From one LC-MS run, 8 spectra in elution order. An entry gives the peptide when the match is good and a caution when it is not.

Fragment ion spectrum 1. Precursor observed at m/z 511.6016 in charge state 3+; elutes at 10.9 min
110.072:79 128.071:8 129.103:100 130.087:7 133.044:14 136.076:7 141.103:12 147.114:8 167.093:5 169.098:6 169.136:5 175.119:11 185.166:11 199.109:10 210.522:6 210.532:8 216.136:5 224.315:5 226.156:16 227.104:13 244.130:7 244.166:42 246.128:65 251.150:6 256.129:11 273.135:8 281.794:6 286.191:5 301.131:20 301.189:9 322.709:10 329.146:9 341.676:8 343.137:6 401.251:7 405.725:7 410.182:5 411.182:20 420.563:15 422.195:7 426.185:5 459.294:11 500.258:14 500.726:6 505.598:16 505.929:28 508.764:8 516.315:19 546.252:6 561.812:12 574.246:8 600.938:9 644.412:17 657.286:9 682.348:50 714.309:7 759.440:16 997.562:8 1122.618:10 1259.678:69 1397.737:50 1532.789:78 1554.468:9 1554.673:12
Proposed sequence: C(cam)LHYTVDKSK(cam)PK
Posterior probability: 55%
Close rivals: C(cam)LHYTVDK(cam)SKPK (20%); anything else (25%)
Peak assignments for the first candidate:
110.072 79 imm(H)
128.071 8 ?
129.103 100 y1-H2O
130.087 7 y1-NH3
133.044 14 a1
136.076 7 imm(Y)
141.103 12 ?
147.114 8 y1
167.093 5 ?
169.098 6 ?
169.136 5 ?
175.119 11 ?
185.166 11 ?
199.109 10 ?
210.522 6 ?
210.532 8 ?
216.136 5 int. KS
224.315 5 ?
226.156 16 y2-H2O
227.104 13 ?
244.130 7 int. DK
244.166 42 y2
246.128 65 a2
251.150 6 int. LH
256.129 11 ?
273.135 8 int. HY-CO
281.794 6 ?
286.191 5 ?
301.131 20 int. HY
301.189 9 ?
322.709 10 y5++
329.146 9 b5-H2O++
341.676 8 ?
343.137 6 ?
401.251 7 int. KSK(cam)
405.725 7 ?
410.182 5 ?
411.182 20 b3
420.563 15 y10+++
422.195 7 ?
426.185 5 ?
459.294 11 ?
500.258 14 ?
500.726 6 ?
505.598 16 precursor-H2O+++
505.929 28 precursor-NH3+++
508.764 8 ?
516.315 19 y4
546.252 6 a4
561.812 12 y9++
574.246 8 b4
600.938 9 ?
644.412 17 y5
657.286 9 b5-H2O
682.348 50 ?
714.309 7 ?
759.440 16 y6
997.562 8 ?
1122.618 10 y9
1259.678 69 y10
1397.737 50 ?
1532.789 78 precursor
1554.468 9 ?
1554.673 12 ?

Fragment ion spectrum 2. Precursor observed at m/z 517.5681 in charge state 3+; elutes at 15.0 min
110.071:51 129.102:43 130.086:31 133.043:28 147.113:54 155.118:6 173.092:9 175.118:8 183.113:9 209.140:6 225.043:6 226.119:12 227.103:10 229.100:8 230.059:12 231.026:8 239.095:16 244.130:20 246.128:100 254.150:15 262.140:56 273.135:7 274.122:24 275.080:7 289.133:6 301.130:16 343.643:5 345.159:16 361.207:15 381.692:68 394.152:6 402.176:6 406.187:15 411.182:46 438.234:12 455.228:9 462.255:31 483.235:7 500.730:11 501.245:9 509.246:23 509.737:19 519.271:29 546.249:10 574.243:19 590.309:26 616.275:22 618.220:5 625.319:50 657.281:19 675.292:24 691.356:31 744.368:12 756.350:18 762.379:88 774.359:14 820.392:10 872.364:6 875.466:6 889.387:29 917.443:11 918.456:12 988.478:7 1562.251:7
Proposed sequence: C(cam)NC(cam)KAPETALC(cam)AR
Posterior probability: 90%
Close rivals: n/a
Molecular formula: C60H103N21O21S3
Precursor mass error: +1.6 ppm
Backbone bonds with an ion: 9 of 12
Protein: Apamin (P01500)
Peak assignments:
110.071 51 ?
129.102 43 ?
130.086 31 ?
133.043 28 a1
147.113 54 ?
155.118 6 ?
173.092 9 ?
175.118 8 y1
183.113 9 ?
209.140 6 ?
225.043 6 ?
226.119 12 ?
227.103 10 ?
229.100 8 ?
230.059 12 ?
231.026 8 ?
239.095 16 ?
244.130 20 ?
246.128 100 ?
254.150 15 ?
262.140 56 ?
273.135 7 ?
274.122 24 ?
275.080 7 b2
289.133 6 ?
301.130 16 ?
343.643 5 ?
345.159 16 ?
361.207 15 ?
381.692 68 ?
394.152 6 ?
402.176 6 ?
406.187 15 y3
411.182 46 ?
438.234 12 ?
455.228 9 ?
462.255 31 ?
483.235 7 ?
500.730 11 ?
501.245 9 ?
509.246 23 ?
509.737 19 ?
519.271 29 y4
546.249 10 ?
574.243 19 ?
590.309 26 y5
616.275 22 ?
618.220 5 ?
625.319 50 ?
657.281 19 ?
675.292 24 ?
691.356 31 y6
744.368 12 ?
756.350 18 ?
762.379 88 ?
774.359 14 ?
820.392 10 y7
872.364 6 ?
875.466 6 ?
889.387 29 ?
917.443 11 y8
918.456 12 ?
988.478 7 y9
1562.251 7 ?

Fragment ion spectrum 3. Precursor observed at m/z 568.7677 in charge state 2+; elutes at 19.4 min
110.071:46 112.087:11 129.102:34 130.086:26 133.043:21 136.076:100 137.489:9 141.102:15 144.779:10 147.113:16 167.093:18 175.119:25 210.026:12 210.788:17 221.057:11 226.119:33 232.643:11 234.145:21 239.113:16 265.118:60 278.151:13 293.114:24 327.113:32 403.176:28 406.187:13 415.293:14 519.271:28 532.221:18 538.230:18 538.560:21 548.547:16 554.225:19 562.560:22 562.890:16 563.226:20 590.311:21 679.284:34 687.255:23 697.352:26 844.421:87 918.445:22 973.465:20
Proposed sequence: YEFSK(cam)YDK
Posterior probability: 45%
Close rivals: YEFSKYD(cam)K (30%); anything else (25%)
Peak assignments for the first candidate:
110.071 46 ?
112.087 11 ?
129.102 34 y1-H2O
130.086 26 y1-NH3
133.043 21 ?
136.076 100 imm(Y)
137.489 9 ?
141.102 15 ?
144.779 10 ?
147.113 16 y1
167.093 18 ?
175.119 25 ?
210.026 12 ?
210.788 17 ?
221.057 11 ?
226.119 33 ?
232.643 11 ?
234.145 21 ?
239.113 16 ?
265.118 60 a2
278.151 13 ?
293.114 24 b2
327.113 32 ?
403.176 28 ?
406.187 13 ?
415.293 14 ?
519.271 28 ?
532.221 18 ?
538.230 18 ?
538.560 21 ?
548.547 16 ?
554.225 19 ?
562.560 22 ?
562.890 16 ?
563.226 20 ?
590.311 21 ?
679.284 34 ?
687.255 23 ?
697.352 26 y5
844.421 87 y6
918.445 22 ?
973.465 20 y7

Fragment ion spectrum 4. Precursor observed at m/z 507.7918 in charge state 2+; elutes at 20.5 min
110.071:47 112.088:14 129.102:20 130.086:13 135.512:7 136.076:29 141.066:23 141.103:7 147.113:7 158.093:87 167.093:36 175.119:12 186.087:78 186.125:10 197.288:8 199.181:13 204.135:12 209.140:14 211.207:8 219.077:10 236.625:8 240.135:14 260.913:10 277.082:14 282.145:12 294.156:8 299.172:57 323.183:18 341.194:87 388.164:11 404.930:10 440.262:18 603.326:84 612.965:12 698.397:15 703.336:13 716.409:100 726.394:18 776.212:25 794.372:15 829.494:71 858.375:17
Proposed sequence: NALIYVH(cam)K
Posterior probability: 75%
Close rivals: anything else (25%)
Peak assignments:
110.071 47 imm(H)
112.088 14 ?
129.102 20 y1-H2O
130.086 13 y1-NH3
135.512 7 ?
136.076 29 imm(Y)
141.066 23 ?
141.103 7 ?
147.113 7 y1
158.093 87 a2
167.093 36 ?
175.119 12 ?
186.087 78 b2
186.125 10 ?
197.288 8 ?
199.181 13 ?
204.135 12 ?
209.140 14 ?
211.207 8 ?
219.077 10 ?
236.625 8 ?
240.135 14 ?
260.913 10 ?
277.082 14 ?
282.145 12 b3-NH3
294.156 8 int. VH(cam)
299.172 57 b3
323.183 18 y2-H2O
341.194 87 y2
388.164 11 ?
404.930 10 ?
440.262 18 y3
603.326 84 y4
612.965 12 ?
698.397 15 ?
703.336 13 ?
716.409 100 y5
726.394 18 ?
776.212 25 ?
794.372 15 ?
829.494 71 y6
858.375 17 ?

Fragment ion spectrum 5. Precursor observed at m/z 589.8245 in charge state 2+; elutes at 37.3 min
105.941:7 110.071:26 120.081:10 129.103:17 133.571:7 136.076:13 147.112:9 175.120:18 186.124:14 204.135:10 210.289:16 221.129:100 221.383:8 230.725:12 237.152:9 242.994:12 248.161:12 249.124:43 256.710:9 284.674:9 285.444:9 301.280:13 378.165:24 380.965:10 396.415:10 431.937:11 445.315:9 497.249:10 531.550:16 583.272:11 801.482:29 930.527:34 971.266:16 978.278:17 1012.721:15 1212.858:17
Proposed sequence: TFEIQDLK(cam)K
Posterior probability: 55%
Close rivals: anything else (45%)
Peak assignments:
105.941 7 ?
110.071 26 ?
120.081 10 imm(F)
129.103 17 y1-H2O
133.571 7 ?
136.076 13 ?
147.112 9 y1
175.120 18 ?
186.124 14 ?
204.135 10 ?
210.289 16 ?
221.129 100 a2
221.383 8 ?
230.725 12 ?
237.152 9 ?
242.994 12 ?
248.161 12 ?
249.124 43 b2
256.710 9 ?
284.674 9 ?
285.444 9 ?
301.280 13 ?
378.165 24 b3
380.965 10 ?
396.415 10 ?
431.937 11 ?
445.315 9 y3
497.249 10 ?
531.550 16 ?
583.272 11 ?
801.482 29 y6
930.527 34 y7
971.266 16 ?
978.278 17 ?
1012.721 15 ?
1212.858 17 ?

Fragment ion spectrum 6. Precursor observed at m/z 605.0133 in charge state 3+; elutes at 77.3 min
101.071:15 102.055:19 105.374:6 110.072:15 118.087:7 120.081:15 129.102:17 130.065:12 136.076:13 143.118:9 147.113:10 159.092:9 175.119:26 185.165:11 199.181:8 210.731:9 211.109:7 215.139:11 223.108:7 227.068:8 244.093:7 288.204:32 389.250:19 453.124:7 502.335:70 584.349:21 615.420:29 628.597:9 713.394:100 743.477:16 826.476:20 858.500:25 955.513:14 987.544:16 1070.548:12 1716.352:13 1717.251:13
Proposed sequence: (cam)-RLGTVEIEDQIIITR
Posterior probability: 60%
Close rivals: anything else (40%)
Peak assignments:
101.071 15 imm(Q)
102.055 19 imm(E)
105.374 6 ?
110.072 15 ?
118.087 7 ?
120.081 15 ?
129.102 17 ?
130.065 12 ?
136.076 13 ?
143.118 9 ?
147.113 10 ?
159.092 9 ?
175.119 26 y1
185.165 11 ?
199.181 8 ?
210.731 9 ?
211.109 7 ?
215.139 11 int. IT
223.108 7 ?
227.068 8 ?
244.093 7 int. DQ
288.204 32 ?
389.250 19 y3
453.124 7 ?
502.335 70 y4
584.349 21 b5
615.420 29 y5
628.597 9 ?
713.394 100 b6
743.477 16 y6
826.476 20 b7
858.500 25 y7
955.513 14 b8
987.544 16 y8
1070.548 12 b9
1716.352 13 ?
1717.251 13 ?

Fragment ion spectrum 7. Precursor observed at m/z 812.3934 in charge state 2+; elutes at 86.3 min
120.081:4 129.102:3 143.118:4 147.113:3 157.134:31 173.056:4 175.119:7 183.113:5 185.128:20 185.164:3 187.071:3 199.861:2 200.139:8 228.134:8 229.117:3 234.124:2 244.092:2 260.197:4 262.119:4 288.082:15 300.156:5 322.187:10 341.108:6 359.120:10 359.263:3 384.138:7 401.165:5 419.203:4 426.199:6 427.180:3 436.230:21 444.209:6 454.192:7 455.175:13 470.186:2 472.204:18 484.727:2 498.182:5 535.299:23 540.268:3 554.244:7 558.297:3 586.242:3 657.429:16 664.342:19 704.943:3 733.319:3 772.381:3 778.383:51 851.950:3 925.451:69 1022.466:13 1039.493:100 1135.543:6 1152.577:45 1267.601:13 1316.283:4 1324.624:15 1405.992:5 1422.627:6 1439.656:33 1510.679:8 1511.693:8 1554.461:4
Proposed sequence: IAN(deam)GDLNFNEVNFR
Posterior probability: 99%
Close rivals: n/a
Molecular formula: C71H106N20O24
Precursor mass error: +2.1 ppm
Backbone bonds with an ion: 13 of 13
Protein: Major royal jelly protein 9 (Mrjp9, A0A7M6W880)
Peak assignments:
120.081 4 imm(F)
129.102 3 ?
143.118 4 ?
147.113 3 ?
157.134 31 a2
173.056 4 int. N(deam)G
175.119 7 y1
183.113 5 ?
185.128 20 b2
185.164 3 ?
187.071 3 int. AN(deam)
199.861 2 ?
200.139 8 int. LN-CO
228.134 8 int. LN
229.117 3 int. DL
234.124 2 int. NF-CO
244.092 2 int. NE
260.197 4 ?
262.119 4 int. NF
288.082 15 int. N(deam)GD
300.156 5 b3
322.187 10 y2
341.108 6 ?
359.120 10 int. AN(deam)GD
359.263 3 ?
384.138 7 ?
401.165 5 int. N(deam)GDL
419.203 4 y3-NH3
426.199 6 ?
427.180 3 ?
436.230 21 y3
444.209 6 a5
454.192 7 b5-H2O
455.175 13 b5-NH3
470.186 2 ?
472.204 18 b5
484.727 2 ?
498.182 5 ?
535.299 23 y4
540.268 3 ?
554.244 7 ?
558.297 3 ?
586.242 3 ?
657.429 16 ?
664.342 19 y5
704.943 3 ?
733.319 3 ?
772.381 3 ?
778.383 51 y6
851.950 3 ?
925.451 69 y7
1022.466 13 y8-NH3
1039.493 100 y8
1135.543 6 y9-NH3
1152.577 45 y9
1267.601 13 y10
1316.283 4 ?
1324.624 15 y11
1405.992 5 ?
1422.627 6 y12-NH3
1439.656 33 y12
1510.679 8 y13
1511.693 8 y13 13C
1554.461 4 ?

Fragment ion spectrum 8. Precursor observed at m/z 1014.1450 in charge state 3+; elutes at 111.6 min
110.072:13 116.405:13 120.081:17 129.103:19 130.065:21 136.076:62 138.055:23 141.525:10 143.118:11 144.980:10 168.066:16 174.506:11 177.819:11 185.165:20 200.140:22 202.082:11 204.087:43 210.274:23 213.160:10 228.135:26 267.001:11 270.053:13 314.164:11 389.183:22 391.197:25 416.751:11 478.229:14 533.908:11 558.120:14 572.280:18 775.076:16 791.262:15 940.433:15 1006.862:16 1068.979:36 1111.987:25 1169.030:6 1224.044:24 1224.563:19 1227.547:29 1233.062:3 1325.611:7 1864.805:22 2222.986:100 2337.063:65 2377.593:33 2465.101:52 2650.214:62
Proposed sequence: unidentified

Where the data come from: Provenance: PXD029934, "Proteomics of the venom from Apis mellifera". Organism: Apis mellifera. enzyme=trypsin. Mass spectrometer used: Q Exactive HF-X.